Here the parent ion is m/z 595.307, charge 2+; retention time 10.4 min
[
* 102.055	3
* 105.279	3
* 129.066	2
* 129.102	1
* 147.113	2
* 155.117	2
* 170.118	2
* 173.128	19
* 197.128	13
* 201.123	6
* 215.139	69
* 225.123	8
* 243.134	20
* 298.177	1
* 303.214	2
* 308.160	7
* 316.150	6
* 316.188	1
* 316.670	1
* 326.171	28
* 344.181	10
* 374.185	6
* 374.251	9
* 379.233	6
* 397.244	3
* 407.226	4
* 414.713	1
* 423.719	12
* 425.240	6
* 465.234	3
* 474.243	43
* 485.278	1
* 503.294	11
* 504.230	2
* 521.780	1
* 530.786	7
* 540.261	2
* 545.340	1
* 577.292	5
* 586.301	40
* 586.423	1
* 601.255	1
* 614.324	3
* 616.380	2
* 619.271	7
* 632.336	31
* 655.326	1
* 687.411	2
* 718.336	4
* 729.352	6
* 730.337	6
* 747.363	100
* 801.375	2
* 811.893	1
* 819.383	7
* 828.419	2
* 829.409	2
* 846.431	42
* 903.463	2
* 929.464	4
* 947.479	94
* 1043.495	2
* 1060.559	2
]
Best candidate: EITVDEEARK (secure)
Molecular formula: C49H84N14O20; Share of listed intensity explained: 89%; Protein match: Transcription termination/antitermination protein NusA (nusA, B2UQQ4); Taxon: Akkermansia muciniphila; Measured neutral mass: 1188.599 Da; Residues whose order the peaks leave open: none
Ion assignments:
102.06: a1
129.10: y1-H2O
147.11: y1
173.13: int TV-CO
201.12: int TV
215.14: a2
225.12: b2-H2O
243.13: b2
303.21: y2
308.16: y5-NH3(2+)
316.15: int TVD
316.19: a3
316.67: y5(2+)
326.17: b3-H2O
344.18: b3
374.19: y6(2+)
374.25: y3
414.71: y7-H2O(2+)
423.72: y7(2+)
425.24: b4-H2O
465.23: y8-H2O(2+)
474.24: y8(2+)
485.28: y4-H2O
503.29: y4
521.78: y9-H2O(2+)
530.79: y9(2+)
540.26: b5-H2O
586.30: parent-H2O(2+)
614.32: y5-H2O
632.34: y5
729.35: y6-H2O
730.34: y6-NH3
747.36: y6
828.42: y7-H2O
829.41: y7-NH3
846.43: y7
929.46: y8-H2O
947.48: y8
1043.50: b9
1060.56: y9

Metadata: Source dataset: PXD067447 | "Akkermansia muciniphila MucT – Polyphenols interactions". Species: Akkermansia muciniphila ATCC BAA-835. Experimental condition: strain: MucT (ATCC BAA-835); material: cells; medium: basal medium; treatment: vehicle control; time: 12 h. Cleavage enzyme: trypsin. Mass spectrometer Orbitrap Exploris 480, fragmentation HCD.